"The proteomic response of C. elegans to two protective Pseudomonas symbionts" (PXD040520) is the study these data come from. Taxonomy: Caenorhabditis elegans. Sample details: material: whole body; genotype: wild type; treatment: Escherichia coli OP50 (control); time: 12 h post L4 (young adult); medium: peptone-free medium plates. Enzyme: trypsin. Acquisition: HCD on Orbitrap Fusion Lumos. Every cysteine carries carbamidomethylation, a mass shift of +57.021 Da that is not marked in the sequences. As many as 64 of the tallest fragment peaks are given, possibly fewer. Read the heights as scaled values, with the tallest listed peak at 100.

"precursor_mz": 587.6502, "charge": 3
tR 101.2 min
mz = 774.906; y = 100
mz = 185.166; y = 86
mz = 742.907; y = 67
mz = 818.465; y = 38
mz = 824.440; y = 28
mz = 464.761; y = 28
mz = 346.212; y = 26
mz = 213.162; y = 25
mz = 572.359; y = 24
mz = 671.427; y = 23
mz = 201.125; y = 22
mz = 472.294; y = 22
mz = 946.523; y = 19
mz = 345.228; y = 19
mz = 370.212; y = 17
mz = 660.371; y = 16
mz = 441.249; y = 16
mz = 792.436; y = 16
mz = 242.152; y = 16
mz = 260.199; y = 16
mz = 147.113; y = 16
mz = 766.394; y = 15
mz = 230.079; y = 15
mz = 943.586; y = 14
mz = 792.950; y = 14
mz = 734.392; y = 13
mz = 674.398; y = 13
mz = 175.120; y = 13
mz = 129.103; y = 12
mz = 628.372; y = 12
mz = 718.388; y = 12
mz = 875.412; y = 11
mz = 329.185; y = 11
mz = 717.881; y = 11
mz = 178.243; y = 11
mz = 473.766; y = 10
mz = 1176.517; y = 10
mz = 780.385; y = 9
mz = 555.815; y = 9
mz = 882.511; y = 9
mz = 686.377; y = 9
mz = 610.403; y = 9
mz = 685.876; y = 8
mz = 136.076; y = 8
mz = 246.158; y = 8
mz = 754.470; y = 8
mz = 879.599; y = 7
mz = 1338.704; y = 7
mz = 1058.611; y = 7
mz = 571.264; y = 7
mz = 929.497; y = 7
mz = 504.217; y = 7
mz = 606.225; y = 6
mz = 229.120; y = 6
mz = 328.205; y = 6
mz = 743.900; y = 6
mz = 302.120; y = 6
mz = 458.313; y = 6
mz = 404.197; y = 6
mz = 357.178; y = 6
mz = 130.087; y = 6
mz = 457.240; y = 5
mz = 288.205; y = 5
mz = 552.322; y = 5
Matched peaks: 147.113 y1; 260.199 y2; 674.398 y6; 943.586 y8; 472.294 y8^2; 1058.611 y9; 660.371 y11^2; 717.881 y12^2; 774.906 y13^2; 824.440 y14^2; 213.162 b2; 129.103 y1-18; 130.087 y1-17; 329.185 y6-17^2; 628.372 y11-64^2; 742.907 y13-64^2; 766.394 y13-17^2; 792.436 y14-64^2; 185.166 a2; 302.120 int. PGM[+15.9949]; 718.388 y12^2 13C
Best match: IVNDNFDLRPGM[+15.9949]IIK
Chance of being right: 99%
Formula: C78H129N21O23S
Calculated monoisotopic mass: 1759.9291 Da
Precursor error: -0.2 ppm
Intensity explained: 50%
Measured neutral mass: 1759.929 Da